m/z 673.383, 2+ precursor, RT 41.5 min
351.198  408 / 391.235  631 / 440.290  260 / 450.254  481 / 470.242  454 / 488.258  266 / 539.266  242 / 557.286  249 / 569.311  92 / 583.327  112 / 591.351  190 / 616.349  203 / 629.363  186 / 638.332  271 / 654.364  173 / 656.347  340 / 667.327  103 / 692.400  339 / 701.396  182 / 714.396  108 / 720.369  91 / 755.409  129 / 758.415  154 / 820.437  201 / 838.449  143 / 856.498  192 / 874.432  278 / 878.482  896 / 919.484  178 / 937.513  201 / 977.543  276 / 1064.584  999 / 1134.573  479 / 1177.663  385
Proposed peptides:
* APISVWTTVKPF (prob. 0.99)
PTMs: none | Intensity explained: 49% | Bonds covered: 7 of 11 | Neutral mass: 1344.751 Da
Peak labels: {"1064.584": "y9", "878.482": "y7", "391.235": "y3", "351.198": "b4-18", "1177.663": "y10", "692.400": "y6", "977.543": "y8", "937.513": "b9-18", "591.351": "y5", "654.364": "b6", "838.449": "b8-18", "755.409": "b7", "583.327": "int(PISVW)"}

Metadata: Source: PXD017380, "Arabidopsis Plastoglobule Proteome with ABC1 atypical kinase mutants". The sample analysed here came from Arabidopsis thaliana. The sample: strain: Col-0; time: 2.5 weeks growth; medium: soil, 16 hour photoperiod. Enzyme: trypsin. The data come from Q Exactive.